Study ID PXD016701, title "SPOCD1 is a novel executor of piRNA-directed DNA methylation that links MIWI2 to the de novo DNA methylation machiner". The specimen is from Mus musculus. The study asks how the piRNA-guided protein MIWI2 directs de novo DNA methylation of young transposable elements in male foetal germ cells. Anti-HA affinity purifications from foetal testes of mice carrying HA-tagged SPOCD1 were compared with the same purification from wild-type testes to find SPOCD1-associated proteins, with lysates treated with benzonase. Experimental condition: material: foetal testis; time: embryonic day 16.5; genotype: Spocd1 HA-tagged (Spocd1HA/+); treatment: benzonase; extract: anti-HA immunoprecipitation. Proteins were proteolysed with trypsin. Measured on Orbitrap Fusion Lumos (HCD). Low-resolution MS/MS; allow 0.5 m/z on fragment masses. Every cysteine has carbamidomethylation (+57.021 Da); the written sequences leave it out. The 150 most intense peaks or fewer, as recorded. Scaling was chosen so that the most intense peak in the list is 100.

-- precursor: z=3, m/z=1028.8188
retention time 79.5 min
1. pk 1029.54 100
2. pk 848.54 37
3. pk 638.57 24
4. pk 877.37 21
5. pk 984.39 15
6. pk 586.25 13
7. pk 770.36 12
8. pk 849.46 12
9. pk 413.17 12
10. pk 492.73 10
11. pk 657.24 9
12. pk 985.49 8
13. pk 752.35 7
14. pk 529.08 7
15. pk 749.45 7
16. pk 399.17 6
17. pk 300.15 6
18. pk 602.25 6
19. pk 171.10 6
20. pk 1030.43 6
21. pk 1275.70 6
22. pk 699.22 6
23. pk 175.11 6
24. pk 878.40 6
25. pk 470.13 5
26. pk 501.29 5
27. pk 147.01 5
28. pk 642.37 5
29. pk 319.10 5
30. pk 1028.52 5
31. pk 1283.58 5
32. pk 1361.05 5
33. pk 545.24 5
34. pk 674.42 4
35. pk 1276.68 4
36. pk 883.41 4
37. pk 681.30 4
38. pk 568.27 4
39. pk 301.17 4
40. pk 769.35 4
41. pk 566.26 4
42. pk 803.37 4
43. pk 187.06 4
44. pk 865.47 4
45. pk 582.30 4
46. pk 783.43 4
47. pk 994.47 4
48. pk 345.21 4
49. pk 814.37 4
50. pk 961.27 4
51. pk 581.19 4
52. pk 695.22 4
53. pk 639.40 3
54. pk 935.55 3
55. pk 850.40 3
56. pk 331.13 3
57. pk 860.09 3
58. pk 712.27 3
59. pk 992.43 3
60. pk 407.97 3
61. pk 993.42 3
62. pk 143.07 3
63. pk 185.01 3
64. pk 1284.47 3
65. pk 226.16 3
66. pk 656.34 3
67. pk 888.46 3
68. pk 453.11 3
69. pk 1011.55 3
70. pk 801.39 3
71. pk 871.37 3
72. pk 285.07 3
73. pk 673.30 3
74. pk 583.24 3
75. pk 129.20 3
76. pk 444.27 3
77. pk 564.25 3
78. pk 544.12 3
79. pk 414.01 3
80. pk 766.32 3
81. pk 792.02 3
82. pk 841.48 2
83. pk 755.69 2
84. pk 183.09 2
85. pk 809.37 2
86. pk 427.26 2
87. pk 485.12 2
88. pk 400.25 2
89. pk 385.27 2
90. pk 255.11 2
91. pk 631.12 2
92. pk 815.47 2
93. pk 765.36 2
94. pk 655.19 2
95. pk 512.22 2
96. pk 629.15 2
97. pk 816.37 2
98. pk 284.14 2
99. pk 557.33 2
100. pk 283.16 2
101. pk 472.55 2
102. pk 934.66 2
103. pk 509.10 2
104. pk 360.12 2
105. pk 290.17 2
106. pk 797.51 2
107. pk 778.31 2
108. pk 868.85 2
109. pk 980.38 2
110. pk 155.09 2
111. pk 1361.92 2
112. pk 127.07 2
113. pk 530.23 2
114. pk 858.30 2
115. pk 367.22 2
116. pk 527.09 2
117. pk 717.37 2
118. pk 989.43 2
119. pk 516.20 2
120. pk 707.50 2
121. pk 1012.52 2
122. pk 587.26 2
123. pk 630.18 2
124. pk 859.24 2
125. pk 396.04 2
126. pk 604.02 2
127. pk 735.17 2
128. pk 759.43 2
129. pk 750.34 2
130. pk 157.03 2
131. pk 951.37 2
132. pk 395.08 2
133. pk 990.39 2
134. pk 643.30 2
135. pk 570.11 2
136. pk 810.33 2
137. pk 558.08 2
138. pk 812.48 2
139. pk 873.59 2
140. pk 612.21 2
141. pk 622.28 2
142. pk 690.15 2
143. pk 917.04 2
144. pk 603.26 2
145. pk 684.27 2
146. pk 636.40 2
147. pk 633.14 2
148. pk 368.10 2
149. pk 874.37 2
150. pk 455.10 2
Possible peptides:
1. GPQGLQGQQGGVGPAGP(ox)P(ox)GEP(ox)GEP(ox)GPMGPIGSR 0.65
2. none of these 0.35
Observed mass: 3083.435 Da
Fragment matches: y1+ (175.11), y3+ (319.10), y5+ (529.08), y6+ (586.25), y7+ (717.37), y8+ (814.37), y9+ (871.37), y10+ (984.39), y10++ (492.73), y13+ (1283.58), y13++ (642.37), y17++ (848.54), y20++ (961.27), y21++ (989.43), b2+ (155.09), b3+ (283.16), b5+ (453.11), b6+ (581.19), b8+ (766.32), b10+ (951.37), b16++ (695.22), y6-H2O+ (568.27), y7-H2O+ (699.22), a2+ (127.07), a3+ (255.11), b9-NH3+ or y18++ (877.37), y5+ M+1 (530.23), y6+ M+1 (587.26), y8+ M+1 (815.47), y10+ M+1 (985.49), y13+ M+1 (1284.47)